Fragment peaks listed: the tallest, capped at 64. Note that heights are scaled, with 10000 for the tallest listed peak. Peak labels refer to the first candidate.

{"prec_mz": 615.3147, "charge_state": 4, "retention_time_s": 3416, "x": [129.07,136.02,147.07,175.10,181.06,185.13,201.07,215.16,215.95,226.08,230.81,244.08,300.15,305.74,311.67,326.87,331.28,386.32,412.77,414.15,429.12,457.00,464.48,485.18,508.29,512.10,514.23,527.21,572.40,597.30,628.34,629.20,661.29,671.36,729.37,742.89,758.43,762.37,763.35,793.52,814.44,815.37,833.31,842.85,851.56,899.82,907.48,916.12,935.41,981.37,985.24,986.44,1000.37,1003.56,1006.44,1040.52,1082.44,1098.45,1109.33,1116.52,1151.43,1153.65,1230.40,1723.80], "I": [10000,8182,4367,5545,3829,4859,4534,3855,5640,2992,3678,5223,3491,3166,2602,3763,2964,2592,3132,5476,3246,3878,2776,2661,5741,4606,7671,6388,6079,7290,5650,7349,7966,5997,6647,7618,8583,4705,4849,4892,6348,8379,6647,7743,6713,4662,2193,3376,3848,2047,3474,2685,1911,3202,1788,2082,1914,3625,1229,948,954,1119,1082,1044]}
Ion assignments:
175.10 y1 +R
386.32 y3 +NP
514.23 y4 +Q
661.29 y5 +M(ox)
331.28 y5^2
729.37 y12^2
851.56 y14^2 +DE
916.12 y15^2 +E
1116.52 y19^2
1151.43 y20^2 +A
414.15 b4
527.21 b5 +L
628.34 b6 +T
742.89 b13^2
842.85 b15^2 +VT
899.82 b16^2 +I
1082.44 b10-H2O
129.07 a1
Likeliest peptide: RAGELTEDEVERVVTIM(ox)QNPR
Estimated confidence: confident, 99%
Molecular formula: C101H172N32O37S | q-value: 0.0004 | Taxon: Xenopus laevis | Order taken from the database: G3-E4, D8-E9, V10-V13, V14-T15, N19-P20

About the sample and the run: Biological source: Xenopus laevis. Experimental condition: material: egg extract; extract: biotinylated H3.3 N-terminal tail peptide pull-down, streptavidin beads. Digestion of the proteins employed trypsin. These are HCD spectra acquired on Orbitrap Fusion. Low-resolution MS/MS; allow 0.5 m/z on fragment masses.